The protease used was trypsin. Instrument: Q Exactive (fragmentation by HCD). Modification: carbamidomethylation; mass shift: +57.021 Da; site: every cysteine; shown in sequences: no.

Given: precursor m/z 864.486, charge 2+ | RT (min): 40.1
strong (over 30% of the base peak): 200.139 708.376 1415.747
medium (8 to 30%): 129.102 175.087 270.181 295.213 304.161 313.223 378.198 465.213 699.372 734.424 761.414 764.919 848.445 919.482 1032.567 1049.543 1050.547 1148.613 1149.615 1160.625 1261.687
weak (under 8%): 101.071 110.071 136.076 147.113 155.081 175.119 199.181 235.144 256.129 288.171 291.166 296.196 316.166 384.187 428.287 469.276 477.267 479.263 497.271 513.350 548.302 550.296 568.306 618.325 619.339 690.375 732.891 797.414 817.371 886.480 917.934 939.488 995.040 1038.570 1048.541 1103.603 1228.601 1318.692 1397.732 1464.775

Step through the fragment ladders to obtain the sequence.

Neutral precursor mass: 1726.957 Da, from m/z 864.486 at charge 2+.

The y ladder begins at 19.018 (water plus a proton) and is read from the C-terminus:
y1 147.113: +128.095 = K
y3 291.166: +144.053 = a gap, perhaps G + S
y4 378.198: +87.032 = S
y5 477.267: +99.069 = V
y6 548.302: +71.035 = A
y7 619.339: +71.037 = A
y8 690.375: +71.036 = A
y9 761.414: +71.039 = A
y10 848.445: +87.031 = S
y11 919.482: +71.037 = A
y12 1032.567: +113.085 = L/I
y13 1103.603: +71.036 = A
y14 1160.625: +57.022 = G
y16 1318.692: +158.067 = a gap, perhaps A + S, or G + T
y17 1415.747: +97.055 = P
Remaining mass between the last y ion and MH+: 312.22 = a gap consistent with R + R

b ladder (N-terminus first), start = proton (1.007):
b2 200.139: +199.132 = a gap, perhaps A + K
b3 313.223: +113.084 = L/I

So far the sequence reads [199.132 Da]LP[158.067 Da]GALASAAAAVS[144.053 Da]K, with masses in place of the unread parts. Leu and Ile weigh the same, so both are written L.

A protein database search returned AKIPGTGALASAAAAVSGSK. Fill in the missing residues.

AK weighs 199.132, for the gap of 199.132.
GT weighs 158.069, for the gap of 158.067.
GS weighs 144.053, for the gap of 144.053.
Peptide mass: 1726.958 Da (calculated).

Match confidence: 99%
Fragment annotation:
129.102	y1-H2O+
147.113	y1+
155.081	internal PG
200.139	b2+
256.129	internal PGT
291.166	y3+
295.213	b3-H2O+
296.196	b3-NH3+
313.223	b3+
378.198	y4+
384.187	internal PGTGA
477.267	y5+
497.271	internal PGTGAL
548.302	y6+
619.339	y7+
690.375	y8+
699.372	y17-H2O++
708.376	y17++
761.414	y9+
764.919	y18++
848.445	y10+
919.482	y11+
1032.567	y12+
1103.603	y13+
1160.625	y14+
1318.692	y16+
1397.732	y17-H2O+
1415.747	y17+